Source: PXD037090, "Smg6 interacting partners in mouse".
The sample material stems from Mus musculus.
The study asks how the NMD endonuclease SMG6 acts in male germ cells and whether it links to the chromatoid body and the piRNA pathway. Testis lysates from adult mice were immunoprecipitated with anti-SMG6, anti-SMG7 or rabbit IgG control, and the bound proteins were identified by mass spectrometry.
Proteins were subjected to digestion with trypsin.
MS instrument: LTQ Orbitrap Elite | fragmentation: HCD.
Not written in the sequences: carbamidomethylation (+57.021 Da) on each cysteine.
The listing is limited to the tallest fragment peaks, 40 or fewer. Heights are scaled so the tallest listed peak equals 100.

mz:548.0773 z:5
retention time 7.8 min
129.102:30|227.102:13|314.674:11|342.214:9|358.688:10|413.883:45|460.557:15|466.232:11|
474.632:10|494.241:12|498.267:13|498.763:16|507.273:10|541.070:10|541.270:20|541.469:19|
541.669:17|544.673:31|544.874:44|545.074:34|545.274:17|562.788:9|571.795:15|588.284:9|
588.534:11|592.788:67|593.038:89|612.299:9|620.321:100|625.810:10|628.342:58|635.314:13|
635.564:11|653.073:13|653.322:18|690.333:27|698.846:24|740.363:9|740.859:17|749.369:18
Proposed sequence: KKPEQENREQETPEQEKPEVQR
Certainty: 90%
Precursor error: +1.0 ppm
From protein: H2B.W histone 2 (H2bw2, Q9DAB5)
Protein's organism: Mus musculus
Measured neutral mass: 2735.350 Da
Residues whose order the peaks leave open: P3-E11, Q15-K17, P18-R22
Annotation:
129.102:30 b_2++|227.102:13 internal PE|314.674:11 y_5++|342.214:9 unassigned|358.688:10 unassigned|413.883:45 y_10+++|460.557:15 unassigned|466.232:11 b_11+++|
474.632:10 unassigned|494.241:12 unassigned|498.267:13 y_8-H2O++|498.763:16 y_8-NH3++|507.273:10 y_8++|541.070:10 unassigned|541.270:20 unassigned|541.469:19 unassigned|
541.669:17 unassigned|544.673:31 precursor-NH3^5|544.874:44 precursor-NH3^5 M+1|545.074:34 precursor-NH3^5 M+2|545.274:17 precursor-NH3^5 M+3|562.788:9 y_9-H2O++|571.795:15 y_9++|588.284:9 unassigned|
588.534:11 unassigned|592.788:67 unassigned|593.038:89 unassigned|612.299:9 internal PEQEK|620.321:100 y_10++|625.810:10 b_10-NH3++|628.342:58 y_5|635.314:13 unassigned|
635.564:11 unassigned|653.073:13 unassigned|653.322:18 unassigned|690.333:27 b_11-NH3++|698.846:24 b_11++|740.363:9 b_12-H2O++|740.859:17 b_12-NH3++|749.369:18 b_12++